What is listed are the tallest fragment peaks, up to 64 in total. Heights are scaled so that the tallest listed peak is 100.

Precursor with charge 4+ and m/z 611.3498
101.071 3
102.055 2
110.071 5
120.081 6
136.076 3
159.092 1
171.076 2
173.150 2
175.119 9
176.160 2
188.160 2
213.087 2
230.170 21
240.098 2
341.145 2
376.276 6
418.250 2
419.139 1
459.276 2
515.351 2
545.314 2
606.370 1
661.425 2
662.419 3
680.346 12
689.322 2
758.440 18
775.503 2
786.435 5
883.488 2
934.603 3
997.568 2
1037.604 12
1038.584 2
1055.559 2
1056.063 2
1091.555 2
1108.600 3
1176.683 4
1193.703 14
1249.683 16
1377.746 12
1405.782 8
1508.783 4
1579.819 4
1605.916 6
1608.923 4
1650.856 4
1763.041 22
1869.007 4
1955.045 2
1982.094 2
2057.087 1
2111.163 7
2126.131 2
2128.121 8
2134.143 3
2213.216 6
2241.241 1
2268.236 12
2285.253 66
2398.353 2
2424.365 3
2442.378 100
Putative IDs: {"[TMT6plex]-TSFDK[TMT6plex]PDQMAALFK[TMT6plex]R": "99%"}
Chemical formula: C102[13C]12H183N24[15N]3O29S; Mass error: -0.3 ppm; Backbone bonds with an ion: 9 of 14; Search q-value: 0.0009; Protein: Nck-associated protein 1 (NCKAP1, Q9Y2A7); Species: Homo sapiens
Fragment matches:
Imm-Q	101.071
Imm-F	120.081
y1	175.119
intact tag	230.170
internal PDQ	341.145
b2	418.250
y2-NH3	515.351
y3-NH3	662.419
b4	680.346
y4-NH3	775.503
y6	934.603
b5	1037.604
y8-NH3	1176.683
y8	1193.703
b7	1249.683
b8	1377.746
y10	1405.782
b9	1508.783
b10	1579.819
b11	1650.856
y11	1763.041
prec	2442.378

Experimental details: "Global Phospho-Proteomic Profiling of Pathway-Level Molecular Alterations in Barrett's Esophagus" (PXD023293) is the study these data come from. The sample comes from Homo sapiens. Conditions of this sample: material: esophageal biopsy; multiplexed: Barrett's esophagus, paired adjacent normal and non-Barrett's control biopsies. Protein cleavage by trypsin. The mass spectrometer was Q Exactive HF-X. Fragments with a clear isotope pattern were recalculated as singly charged ions.